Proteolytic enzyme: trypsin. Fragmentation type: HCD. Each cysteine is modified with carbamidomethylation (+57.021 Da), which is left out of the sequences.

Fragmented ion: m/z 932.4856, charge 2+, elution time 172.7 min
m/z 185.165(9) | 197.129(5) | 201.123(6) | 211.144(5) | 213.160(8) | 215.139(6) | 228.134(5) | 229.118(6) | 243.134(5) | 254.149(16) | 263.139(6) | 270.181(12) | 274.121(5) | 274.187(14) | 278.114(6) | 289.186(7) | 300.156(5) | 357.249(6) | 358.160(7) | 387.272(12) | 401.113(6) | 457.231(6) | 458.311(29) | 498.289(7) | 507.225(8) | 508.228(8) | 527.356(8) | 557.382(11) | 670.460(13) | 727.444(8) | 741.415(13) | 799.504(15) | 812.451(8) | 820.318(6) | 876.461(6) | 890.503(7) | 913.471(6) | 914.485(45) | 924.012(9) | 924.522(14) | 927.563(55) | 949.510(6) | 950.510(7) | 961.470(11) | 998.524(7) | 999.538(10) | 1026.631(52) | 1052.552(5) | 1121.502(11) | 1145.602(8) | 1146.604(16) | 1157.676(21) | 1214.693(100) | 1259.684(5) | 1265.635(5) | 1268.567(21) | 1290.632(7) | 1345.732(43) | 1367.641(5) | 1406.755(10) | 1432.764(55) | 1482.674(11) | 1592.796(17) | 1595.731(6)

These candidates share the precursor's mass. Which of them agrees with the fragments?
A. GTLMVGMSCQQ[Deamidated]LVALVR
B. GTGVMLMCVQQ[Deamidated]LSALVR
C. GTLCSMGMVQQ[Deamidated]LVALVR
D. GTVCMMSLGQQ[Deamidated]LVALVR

GTLCSMGMVQQ[Deamidated]LVALVR (C). The counts of b and y ions that match are 8 for A, 3 for B, 13 for C and 7 for D.

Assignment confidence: very high
Peak identities: 274.187 = y2 +VR, 387.272 = y3 +L, 458.311 = y4 +A, 557.382 = y5 +V, 670.460 = y6 +L, 799.504 = y7 +Q[Deamidated], 927.563 = y8 +Q, 1026.631 = y9 +V, 1157.676 = y10 +M, 1214.693 = y11 +G, 1345.732 = y12 +M, 1432.764 = y13 +S, 1592.796 = y14 +C, 254.149 = b3-H2O, 820.318 = b8-H2O, 185.165 = int(LV-CO), 197.129 = int(TL-H2O), 213.160 = int(LV), 215.139 = int(TL), 228.134 = int(VQ), 243.134 = int(Q[Deamidated]L), 274.121 = int(LC)